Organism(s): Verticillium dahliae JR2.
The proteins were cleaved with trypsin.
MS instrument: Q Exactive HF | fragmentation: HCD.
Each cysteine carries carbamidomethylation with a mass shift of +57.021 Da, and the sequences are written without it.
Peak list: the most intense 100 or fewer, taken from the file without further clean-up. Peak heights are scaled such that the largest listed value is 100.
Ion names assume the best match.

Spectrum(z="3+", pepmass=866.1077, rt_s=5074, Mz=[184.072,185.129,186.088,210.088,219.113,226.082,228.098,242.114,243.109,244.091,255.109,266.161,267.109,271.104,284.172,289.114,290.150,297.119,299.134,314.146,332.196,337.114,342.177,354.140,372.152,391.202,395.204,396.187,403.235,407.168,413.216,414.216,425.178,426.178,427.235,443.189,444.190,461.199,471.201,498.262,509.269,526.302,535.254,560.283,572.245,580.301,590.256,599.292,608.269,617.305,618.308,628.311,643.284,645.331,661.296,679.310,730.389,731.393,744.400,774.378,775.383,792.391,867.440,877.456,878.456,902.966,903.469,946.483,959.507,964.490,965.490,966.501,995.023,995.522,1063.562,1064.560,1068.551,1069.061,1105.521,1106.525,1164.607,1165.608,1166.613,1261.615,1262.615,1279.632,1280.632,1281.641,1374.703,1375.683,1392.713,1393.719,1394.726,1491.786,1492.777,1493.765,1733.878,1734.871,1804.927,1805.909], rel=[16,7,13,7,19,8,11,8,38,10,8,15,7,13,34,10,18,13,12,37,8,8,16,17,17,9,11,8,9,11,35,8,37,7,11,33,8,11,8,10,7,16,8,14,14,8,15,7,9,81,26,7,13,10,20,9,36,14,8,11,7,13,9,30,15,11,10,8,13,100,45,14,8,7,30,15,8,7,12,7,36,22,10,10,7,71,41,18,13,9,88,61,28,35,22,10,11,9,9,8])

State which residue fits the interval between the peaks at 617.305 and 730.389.
The two peaks differ by 113.084; this matches leucine or isoleucine (L/I), residue mass 113.084.

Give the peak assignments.
m/z 284.17: y_2
m/z 413.22: y_3
m/z 560.28: y_4
m/z 617.31: y_5
m/z 730.39: y_6
m/z 877.46: y_7
m/z 964.49: y_8
m/z 1063.56: y_9
m/z 1164.61: y_10
m/z 1279.63: y_11
m/z 1392.71: y_12
m/z 1491.79: y_13
m/z 1733.88: y_15
m/z 1804.93: y_16
m/z 902.97: y_16(2+)
m/z 959.51: y_17(2+)
m/z 995.02: y_18(2+)
m/z 1068.55: y_19(2+)
m/z 289.11: b_4
m/z 461.20: b_6
m/z 608.27: b_7
m/z 679.31: b_8
m/z 792.39: b_9
m/z 1105.52: b_12
m/z 266.16: y_2-H2O
m/z 395.20: y_3-H2O
m/z 396.19: y_3-NH3
m/z 599.29: y_5-H2O
m/z 946.48: y_8-H2O
m/z 1261.62: y_11-H2O
m/z 1374.70: y_12-H2O
m/z 1375.68: y_12-NH3
m/z 184.07: b_3-H2O
m/z 271.10: b_4-H2O
m/z 372.15: b_5-H2O
m/z 443.19: b_6-H2O
m/z 590.26: b_7-H2O
m/z 661.30: b_8-H2O
m/z 774.38: b_9-H2O
m/z 185.13: AI internal
m/z 186.09: AN internal
m/z 219.11: AF internal
m/z 243.11: NQ internal
m/z 267.11: EH internal
m/z 290.15: AFA internal
m/z 314.15: ANQ internal
m/z 332.20: FAI internal
m/z 342.18: NQV internal
m/z 403.24: AFAI internal
m/z 471.20: GFEH internal
m/z 414.22: y_3 13C
m/z 444.19: b_6-H2O 13C
m/z 618.31: y_5 13C
m/z 731.39: y_6 13C
m/z 775.38: b_9-H2O 13C
m/z 878.46: y_7 13C
m/z 903.47: y_16(2+) 13C
m/z 965.49: y_8 13C
m/z 966.50: y_8 13C2
m/z 995.52: y_18(2+) 13C
m/z 1064.56: y_9 13C
m/z 1069.06: y_19(2+) 13C
m/z 1106.53: b_12 13C
m/z 1165.61: y_10 13C
m/z 1166.61: y_10 13C2
m/z 1262.62: y_11-H2O 13C
m/z 1280.63: y_11 13C
m/z 1281.64: y_11 13C2
m/z 1393.72: y_12 13C
m/z 1394.73: y_12 13C2
m/z 1492.78: y_13 13C
m/z 1734.87: y_15 13C

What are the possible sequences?
GSGSTAFAIANQVLDTVSFIGFEHK
Certainty: 0.99

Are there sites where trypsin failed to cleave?
Zero missed sites.

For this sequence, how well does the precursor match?
The deviation from the calculated m/z of 866.1062 is +1.7 ppm.